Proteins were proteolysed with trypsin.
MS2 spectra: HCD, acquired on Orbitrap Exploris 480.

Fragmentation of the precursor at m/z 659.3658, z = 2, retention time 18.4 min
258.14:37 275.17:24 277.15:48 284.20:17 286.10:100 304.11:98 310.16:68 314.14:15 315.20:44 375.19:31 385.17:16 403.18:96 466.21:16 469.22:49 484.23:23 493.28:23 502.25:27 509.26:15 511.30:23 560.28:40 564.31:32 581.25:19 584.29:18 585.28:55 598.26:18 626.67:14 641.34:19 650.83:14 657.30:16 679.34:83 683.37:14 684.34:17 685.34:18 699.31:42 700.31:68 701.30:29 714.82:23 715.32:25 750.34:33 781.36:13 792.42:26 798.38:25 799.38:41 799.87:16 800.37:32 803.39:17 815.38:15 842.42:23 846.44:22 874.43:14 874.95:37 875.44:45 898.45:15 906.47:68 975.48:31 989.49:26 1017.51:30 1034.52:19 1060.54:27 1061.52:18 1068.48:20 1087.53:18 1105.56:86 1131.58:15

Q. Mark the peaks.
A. 275.17: y2 +QK, 493.28: y4 +AF, 564.31: y5 +A, 679.34: y6 +N(deam), 792.42: y7 +L, 906.47: y8 +N, 1034.52: y9 +Q, 1105.56: y10 +A, 284.20: b3 +LVA, 258.14: y2-NH3, 1017.51: y9-NH3, 509.26: b5-NH3, 314.14: internal AQN

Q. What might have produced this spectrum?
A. {"LVAQNLN(deam)AAFQK": "90%"}

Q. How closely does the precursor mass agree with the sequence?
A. Using the theoretical m/z of 659.3617, one obtains an error of +6.2 ppm.

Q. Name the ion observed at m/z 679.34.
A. Ion y6 is the peak at m/z 679.34: the last 6 residues (NAAFQK), charge 1+.